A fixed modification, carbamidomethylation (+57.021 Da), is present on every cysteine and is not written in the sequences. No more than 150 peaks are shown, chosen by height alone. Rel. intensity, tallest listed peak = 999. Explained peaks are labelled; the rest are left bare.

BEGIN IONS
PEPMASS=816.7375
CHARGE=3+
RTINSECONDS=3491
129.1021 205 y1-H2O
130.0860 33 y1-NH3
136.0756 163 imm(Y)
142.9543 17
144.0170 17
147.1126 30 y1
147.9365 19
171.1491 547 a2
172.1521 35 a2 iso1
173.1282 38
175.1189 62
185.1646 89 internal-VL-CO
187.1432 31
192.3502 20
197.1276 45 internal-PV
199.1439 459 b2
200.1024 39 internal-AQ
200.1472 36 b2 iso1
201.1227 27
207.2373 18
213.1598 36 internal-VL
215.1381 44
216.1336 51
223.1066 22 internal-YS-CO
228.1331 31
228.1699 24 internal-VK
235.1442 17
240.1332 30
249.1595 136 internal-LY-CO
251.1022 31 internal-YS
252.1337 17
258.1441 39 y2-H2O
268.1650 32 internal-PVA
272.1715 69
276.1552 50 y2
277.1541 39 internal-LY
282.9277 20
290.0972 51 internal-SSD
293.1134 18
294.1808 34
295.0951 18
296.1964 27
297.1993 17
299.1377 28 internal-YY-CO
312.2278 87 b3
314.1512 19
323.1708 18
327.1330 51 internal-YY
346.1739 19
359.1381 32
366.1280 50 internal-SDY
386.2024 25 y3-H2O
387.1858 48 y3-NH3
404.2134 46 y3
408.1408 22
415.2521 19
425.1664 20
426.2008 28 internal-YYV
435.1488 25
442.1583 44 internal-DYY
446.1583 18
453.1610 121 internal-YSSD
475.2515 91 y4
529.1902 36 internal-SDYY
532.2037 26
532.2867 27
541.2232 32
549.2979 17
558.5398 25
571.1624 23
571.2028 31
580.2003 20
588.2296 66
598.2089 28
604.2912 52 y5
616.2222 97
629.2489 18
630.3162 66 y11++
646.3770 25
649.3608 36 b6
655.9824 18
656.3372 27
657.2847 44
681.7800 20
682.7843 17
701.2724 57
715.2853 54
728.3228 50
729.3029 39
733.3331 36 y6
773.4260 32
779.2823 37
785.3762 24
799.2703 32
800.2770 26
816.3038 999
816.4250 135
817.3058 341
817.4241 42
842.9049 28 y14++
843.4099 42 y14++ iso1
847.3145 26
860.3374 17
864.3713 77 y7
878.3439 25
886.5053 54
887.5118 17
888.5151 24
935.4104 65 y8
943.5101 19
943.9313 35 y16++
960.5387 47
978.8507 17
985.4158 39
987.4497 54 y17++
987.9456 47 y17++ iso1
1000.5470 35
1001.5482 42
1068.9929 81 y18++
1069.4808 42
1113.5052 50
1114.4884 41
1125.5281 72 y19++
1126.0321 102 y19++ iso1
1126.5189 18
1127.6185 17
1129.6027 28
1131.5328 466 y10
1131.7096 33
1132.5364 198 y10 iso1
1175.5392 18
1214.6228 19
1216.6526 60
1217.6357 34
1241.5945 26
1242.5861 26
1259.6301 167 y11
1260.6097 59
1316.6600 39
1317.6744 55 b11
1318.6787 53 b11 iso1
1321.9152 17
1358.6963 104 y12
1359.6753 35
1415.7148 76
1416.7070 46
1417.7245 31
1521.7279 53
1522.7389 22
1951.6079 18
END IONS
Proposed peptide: VVLYSSDYYVKPVAMEEAQEK, probability 99%
Modifications: none
Chemical formula: C111H170N24O36S
Calculated monoisotopic mass: 2447.1930 Da
Intensity explained: 51%
Bonds covered: 17 of 20
Source protein: S-arrestin (SAG, P10523)
Protein positions: 251-271
Neutral mass: 2447.191 Da
Residues the ladder does not order: P12-V13

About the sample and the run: The sample was sourced from Homo sapiens. Conditions of this sample: clinical group: histologically normal; time: adult; material: retina; extract: basic reversed-phase peptide fractionation; method: basic reversed-phase fractionation, LTQ Orbitrap Elite; fraction: 14. Note that fragmentation was by HCD.